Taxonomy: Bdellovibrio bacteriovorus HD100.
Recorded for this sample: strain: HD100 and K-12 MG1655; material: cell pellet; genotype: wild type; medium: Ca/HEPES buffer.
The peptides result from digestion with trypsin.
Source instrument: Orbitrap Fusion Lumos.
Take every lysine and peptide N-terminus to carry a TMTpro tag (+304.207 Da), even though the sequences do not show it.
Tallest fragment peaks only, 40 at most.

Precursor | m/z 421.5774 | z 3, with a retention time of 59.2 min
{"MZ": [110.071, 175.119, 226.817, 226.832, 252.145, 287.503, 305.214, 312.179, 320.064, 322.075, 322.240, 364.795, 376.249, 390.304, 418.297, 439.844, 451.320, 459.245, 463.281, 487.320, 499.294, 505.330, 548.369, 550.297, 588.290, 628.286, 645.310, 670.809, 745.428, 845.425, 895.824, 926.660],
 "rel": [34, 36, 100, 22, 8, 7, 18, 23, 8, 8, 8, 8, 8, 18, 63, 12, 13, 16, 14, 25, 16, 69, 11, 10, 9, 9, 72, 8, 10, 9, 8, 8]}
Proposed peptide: ISLGEFHR
Confidence: 99%
Alternative assignments: none
Monoisotopic mass: 1261.7104 Da
Precursor mass error: +0.0 ppm
Share of listed intensity explained: 58%
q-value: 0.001
Source protein: DUF4423 domain-containing protein (Bd3720, Q6MH41)
Position in protein: 198-205
Order not fixed by the main ion series: none
What each peak is:
110.071 → imm. H
175.119 → y1
305.214 → tag ion
312.179 → y2
390.304 → a1
418.297 → b1
459.245 → y3
487.320 → b2-H2O
505.330 → b2
588.290 → y4
628.286 → y5-NH3
645.310 → y5
845.425 → y7